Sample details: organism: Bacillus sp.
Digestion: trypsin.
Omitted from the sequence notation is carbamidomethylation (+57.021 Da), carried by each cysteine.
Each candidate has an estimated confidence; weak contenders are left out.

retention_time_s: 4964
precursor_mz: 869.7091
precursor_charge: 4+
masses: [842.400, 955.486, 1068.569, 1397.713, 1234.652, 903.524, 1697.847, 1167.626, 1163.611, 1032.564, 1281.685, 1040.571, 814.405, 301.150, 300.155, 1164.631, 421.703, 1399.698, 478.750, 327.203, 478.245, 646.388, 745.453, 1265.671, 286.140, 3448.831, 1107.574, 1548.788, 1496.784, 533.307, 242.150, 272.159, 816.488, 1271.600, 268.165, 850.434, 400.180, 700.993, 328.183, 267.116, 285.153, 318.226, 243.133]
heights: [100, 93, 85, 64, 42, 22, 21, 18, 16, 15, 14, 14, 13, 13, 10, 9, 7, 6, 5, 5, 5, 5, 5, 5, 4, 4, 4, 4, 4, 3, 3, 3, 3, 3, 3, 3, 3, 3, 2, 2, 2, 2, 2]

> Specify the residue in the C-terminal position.
It is lysine (K).

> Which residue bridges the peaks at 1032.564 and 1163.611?
The step is 131.047; methionine (M) has residue mass 131.040 and matches it.

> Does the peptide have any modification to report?
No.

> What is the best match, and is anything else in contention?
AIDREQEILVNVADIVSNVYAMESAVLRTEK
Estimated confidence: near certain

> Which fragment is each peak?
243.133: int EI, 272.159: a3, 285.153: int NVA, 286.140: int VAD, 300.155: b3, 301.150: int VSN, 327.203: int LVN, 400.180: int NVAD, 421.703: b7²⁺, 478.245: b8²⁺, 478.750: b8²⁺ iso1, 533.307: y4, 646.388: y5, 745.453: y6, 814.405: a7, 816.488: y7, 842.400: b7, 903.524: y8, 955.486: b8, 1032.564: y9, 1040.571: a9, 1068.569: b9, 1163.611: y10, 1167.626: b10, 1234.652: y11, 1281.685: b11, 1397.713: y12, 1496.784: y13, 1548.788: b14-H2O, 1697.847: y15